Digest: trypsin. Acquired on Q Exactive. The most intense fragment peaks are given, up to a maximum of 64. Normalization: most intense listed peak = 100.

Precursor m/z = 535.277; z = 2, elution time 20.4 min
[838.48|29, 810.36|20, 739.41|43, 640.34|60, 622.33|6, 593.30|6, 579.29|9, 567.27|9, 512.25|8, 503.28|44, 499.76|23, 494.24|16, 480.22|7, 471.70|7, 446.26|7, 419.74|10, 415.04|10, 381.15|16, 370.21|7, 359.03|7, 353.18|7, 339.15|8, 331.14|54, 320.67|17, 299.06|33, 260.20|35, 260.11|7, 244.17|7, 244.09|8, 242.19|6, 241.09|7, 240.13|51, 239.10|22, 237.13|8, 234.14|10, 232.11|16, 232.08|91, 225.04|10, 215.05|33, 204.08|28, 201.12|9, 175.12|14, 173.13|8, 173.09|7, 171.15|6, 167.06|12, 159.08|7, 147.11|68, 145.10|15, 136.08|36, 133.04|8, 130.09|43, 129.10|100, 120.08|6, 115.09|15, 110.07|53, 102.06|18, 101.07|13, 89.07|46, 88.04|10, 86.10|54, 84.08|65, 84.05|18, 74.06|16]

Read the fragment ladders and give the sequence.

A neutral mass of 1068.539 Da follows from the precursor at m/z 535.277 with charge 2+.

Stepping through the y ions from the C-terminus, beginning from water plus a proton (19.018):
y1 147.11: +128.09 = K
y2 260.20: +113.09 = L/I
y? 446.26: +186.06 = maybe W, or A + D, or E + G; order not shown
y? 503.28: +57.02 = G
y? 640.34: +137.06 = H
y? 739.41: +99.07 = V
y? 838.48: +99.07 = V
Intact peptide (MH+) less the final y ion: 231.07 = maybe A + C(+57.02); order not shown

The b-ion series, read from the N-terminus, with a start of 1.007 (one proton):
b2 232.08: +231.07 = maybe A + C(+57.02); order not shown
b3 331.14: +99.06 = V
b5 567.27: +236.13 = maybe H + V; order not shown
b? 810.36: +243.09 = maybe D + Q, or E + N, or G + W; order not shown
The whole peptide (MH+ - H2O) lies 241.18 above the last b ion, matching maybe K + L/I; order not shown

Partial sequence: [231.07 Da]VVHG[186.06 Da]LK. Read L as L or I.

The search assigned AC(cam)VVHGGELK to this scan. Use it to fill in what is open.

AC(cam) weighs 231.068, for the gap of 231.07.
GE weighs 186.064, for the gap of 186.06.
Total: 1068.539 Da calculated, 1068.539 Da from the precursor.

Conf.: secure
Fragment ions: {"Imm-E-H2O": 84.05, "Imm-K-NH3": 84.08, "Imm-L/I": 86.10, "Imm-E": 102.06, "Imm-H": 110.07, "y1-H2O": 129.10, "y1-NH3": 130.09, "Imm-C(cam)": 133.04, "y1": 147.11, "a2": 204.08, "b2": 232.08, "C(cam)V-CO internal": 232.11, "VH internal": 237.13, "y2-H2O": 242.19, "GGE internal": 244.09, "C(cam)V internal": 260.11, "y2": 260.20, "y6++": 320.67, "b3": 331.14, "y7++": 370.21, "HGGE internal": 381.15, "y8++": 419.74, "y4": 446.26, "y9++": 499.76, "y5": 503.28, "b5": 567.27, "y6-H2O": 622.33, "y6": 640.34, "y7": 739.41, "b8": 810.36, "y8": 838.48}